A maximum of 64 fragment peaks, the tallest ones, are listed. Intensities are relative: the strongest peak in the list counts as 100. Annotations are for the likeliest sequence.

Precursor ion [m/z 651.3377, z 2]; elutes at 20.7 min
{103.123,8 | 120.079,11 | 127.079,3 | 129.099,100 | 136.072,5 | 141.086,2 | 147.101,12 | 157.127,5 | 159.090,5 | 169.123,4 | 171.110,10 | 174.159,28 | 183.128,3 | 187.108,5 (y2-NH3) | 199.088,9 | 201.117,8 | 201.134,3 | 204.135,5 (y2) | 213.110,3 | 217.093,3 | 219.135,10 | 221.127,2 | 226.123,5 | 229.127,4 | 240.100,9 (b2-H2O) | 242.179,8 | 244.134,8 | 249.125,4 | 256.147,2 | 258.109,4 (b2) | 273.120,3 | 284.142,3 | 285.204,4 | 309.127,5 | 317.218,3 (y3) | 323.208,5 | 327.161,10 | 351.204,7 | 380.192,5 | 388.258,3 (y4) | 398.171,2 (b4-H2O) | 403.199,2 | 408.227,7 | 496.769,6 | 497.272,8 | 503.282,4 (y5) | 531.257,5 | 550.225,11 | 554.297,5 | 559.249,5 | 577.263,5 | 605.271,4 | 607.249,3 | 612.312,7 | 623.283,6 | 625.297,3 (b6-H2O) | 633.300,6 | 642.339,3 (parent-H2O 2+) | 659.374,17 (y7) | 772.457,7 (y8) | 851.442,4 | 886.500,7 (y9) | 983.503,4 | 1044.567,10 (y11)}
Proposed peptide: EQSANIGVDALGK
Chance of being right: 99%
Molecular formula: C54H92N16O21; Explained intensity: 17%; Bonds covered: 8 of 12; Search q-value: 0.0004; Precursor neutral mass: 1300.661 Da; Residues the ladder does not order: E1-Q2, S3-A4, G7-V8, G12-K13

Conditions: The sample was digested using trypsin.